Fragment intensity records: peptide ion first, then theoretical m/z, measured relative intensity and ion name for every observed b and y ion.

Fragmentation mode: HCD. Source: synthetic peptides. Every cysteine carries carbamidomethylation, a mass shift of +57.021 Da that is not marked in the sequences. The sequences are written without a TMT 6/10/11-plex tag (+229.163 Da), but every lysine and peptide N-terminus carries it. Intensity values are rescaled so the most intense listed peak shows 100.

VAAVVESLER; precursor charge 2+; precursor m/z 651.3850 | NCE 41
175.119 100 y1
304.162 8 y2
329.239 52 b1
400.276 39 b2
417.246 6 y3
471.313 72 b3
504.278 48 y4
570.381 94 b4
633.320 8 y5
669.450 45 b5
732.389 11 y6
798.492 33 b6
831.457 9 y7
885.524 21 b7
902.494 17 y8
973.531 44 y9
998.608 1 b8

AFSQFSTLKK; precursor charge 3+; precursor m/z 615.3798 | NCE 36
301.207 83 b1
367.270 21 y2^2
376.276 84 y1
423.812 25 y3^2
448.276 50 b2
474.336 35 y4^2
517.852 35 y5^2
535.308 46 b3
591.387 32 y6^2
655.416 30 y7^2
663.366 61 b4
698.932 84 y8^2
733.534 39 y2
734.932 49 b9^2
772.466 100 y9^2
810.435 29 b5
897.467 23 b6
947.665 20 y4
998.514 22 b7
1034.697 37 y5
1111.599 18 b8
1181.766 24 y6
1309.824 6 y7

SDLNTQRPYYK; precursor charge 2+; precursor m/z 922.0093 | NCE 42
317.202 17 b1
376.276 37 y1
432.229 100 b2
539.339 28 y2
545.313 22 b3
659.356 33 b4
702.402 9 y3
706.398 20 y9^2
760.404 14 b5
799.455 75 y4
888.462 19 b6
1044.564 8 b7
1083.615 6 y6
1411.790 17 y9

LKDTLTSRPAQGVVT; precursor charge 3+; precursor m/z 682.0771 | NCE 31
120.066 11 y1
219.134 21 y2
343.254 3 b1
350.760 5 b2^2
408.273 89 b3^2
458.797 8 b4^2
515.339 8 b5^2
565.863 4 b6^2
609.379 100 b7^2
671.372 3 y7
687.429 11 b8^2
771.474 3 b10^2
835.504 5 b11^2
851.488 4 y14^2
864.014 16 b12^2
913.549 51 b13^2
963.083 8 b14^2
1015.553 4 y10
1128.637 3 y11
1229.685 15 y12
1344.712 1 y13

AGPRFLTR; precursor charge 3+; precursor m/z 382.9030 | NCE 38
120.081 44 F immonium
175.119 65 y1
276.167 27 y2
301.207 27 b1
306.195 47 b4^2
358.229 100 b2
379.729 18 b5^2
389.251 37 y3
395.240 4 y6^2
423.751 13 y7^2
436.271 12 b6^2
455.282 1 b3
536.319 37 y4
789.473 1 y6

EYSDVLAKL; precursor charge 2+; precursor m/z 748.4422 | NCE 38
359.213 65 b1
489.360 37 y2
522.276 23 b2
560.397 45 y3
609.308 12 b3
673.481 30 y4
682.895 46 b8^2
724.335 100 b4
772.549 38 y5
823.404 41 b5
887.576 9 y6
936.488 35 b6
974.608 15 y7
1007.525 24 b7
1137.672 20 y8

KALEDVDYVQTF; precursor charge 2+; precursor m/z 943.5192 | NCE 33
166.086 8 y1
267.134 4 y2
395.193 2 y3
557.847 6 b6^2
587.428 4 b1
615.361 100 b7^2
658.465 2 b2
696.892 50 b8^2
746.427 20 b9^2
771.549 2 b3
810.456 11 b10^2
860.980 1 b11^2
900.592 2 b4
1015.619 5 b5
1114.687 2 b6
1229.714 9 b7
1392.777 5 b8
1491.846 3 b9